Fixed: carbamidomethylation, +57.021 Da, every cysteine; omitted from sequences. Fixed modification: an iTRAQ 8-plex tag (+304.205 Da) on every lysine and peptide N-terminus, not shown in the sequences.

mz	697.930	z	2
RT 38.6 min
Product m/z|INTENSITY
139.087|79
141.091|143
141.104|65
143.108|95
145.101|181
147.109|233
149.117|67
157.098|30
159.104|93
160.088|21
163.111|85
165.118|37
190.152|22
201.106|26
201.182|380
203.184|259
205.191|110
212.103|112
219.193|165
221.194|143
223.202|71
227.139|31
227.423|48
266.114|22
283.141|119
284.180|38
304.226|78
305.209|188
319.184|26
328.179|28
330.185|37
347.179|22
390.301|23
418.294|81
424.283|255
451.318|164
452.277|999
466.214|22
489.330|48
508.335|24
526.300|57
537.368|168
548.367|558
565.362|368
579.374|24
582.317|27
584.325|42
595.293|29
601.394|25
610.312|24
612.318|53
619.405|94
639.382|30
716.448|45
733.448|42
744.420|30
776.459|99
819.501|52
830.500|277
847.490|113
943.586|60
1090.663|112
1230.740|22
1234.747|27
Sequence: FLPNAPK (confidence 0.99)
Modifications: only the fixed ones
Formula: C52[13C]14H107N15[15N]2O15
Calculated monoisotopic mass: 1393.8543 Da
Intensity explained: 52%
Source protein: ATP-dependent RNA helicase (DDX1, A0A452E6Q6)
Position in protein: 282-288
Taxon: Capra hircus
Precursor neutral mass: 1393.845 Da
Order not fixed by the main ion series: none
Assigned peaks: y1 = 451.318, y2 = 548.367, y3 = 619.405, y4 = 733.448, y5 = 830.500, y6 = 943.586, b1 = 452.277, b2 = 565.362, b4 = 776.459, b5 = 847.490, y3-H2O = 601.394, a1 = 424.283, a2 = 537.368, a5 = 819.501, internal-PN = 212.103, internal-PNA = 283.141, tag ion = 305.209

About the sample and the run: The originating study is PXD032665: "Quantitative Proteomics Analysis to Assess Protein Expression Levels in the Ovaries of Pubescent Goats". Sample origin: Capra hircus. The sample: strain: Anhui white goat; material: ovary; itraq mix: prepubertal and pubertal ovaries. The proteins underwent trypsin digestion. Tandem mass spectra were obtained on Q Exactive HF.